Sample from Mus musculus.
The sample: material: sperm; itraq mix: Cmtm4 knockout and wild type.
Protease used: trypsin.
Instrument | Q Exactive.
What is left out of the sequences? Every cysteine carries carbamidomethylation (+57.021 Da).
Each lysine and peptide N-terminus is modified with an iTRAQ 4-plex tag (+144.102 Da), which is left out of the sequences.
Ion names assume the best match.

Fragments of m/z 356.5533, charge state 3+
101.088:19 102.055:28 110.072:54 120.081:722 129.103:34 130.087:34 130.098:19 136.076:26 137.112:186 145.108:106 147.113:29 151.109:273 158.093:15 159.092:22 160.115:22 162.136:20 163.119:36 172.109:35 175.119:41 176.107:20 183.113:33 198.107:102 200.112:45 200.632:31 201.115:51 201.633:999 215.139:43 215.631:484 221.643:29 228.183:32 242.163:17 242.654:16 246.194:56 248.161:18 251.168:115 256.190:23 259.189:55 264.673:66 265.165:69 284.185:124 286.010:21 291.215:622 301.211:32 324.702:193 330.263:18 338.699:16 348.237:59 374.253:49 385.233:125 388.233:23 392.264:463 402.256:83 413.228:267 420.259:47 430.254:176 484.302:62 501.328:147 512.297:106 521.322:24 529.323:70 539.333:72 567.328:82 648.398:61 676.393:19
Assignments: y1 175.119 | y4++ 221.643 | y5 539.333 | b1 301.211 | b1++ 151.109 | b2 430.254 | b2++ 215.631 | b3 529.323 | b3++ 265.165 | y1-NH3 158.093 | b2-NH3 413.228 | b3-NH3 512.297 | a2 402.256 | a3 501.328 | E immonium 102.055 | whole tag 145.108
Candidate peptides:
1) REVPPLGR, probability 95%
Monoisotopic mass: 1066.6369 Da
Bonds covered: 5 of 7
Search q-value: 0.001
Source protein: Piwi-like protein 2 (Piwil2, Q8CDG1)
Order not shown by the fragments: P5-G7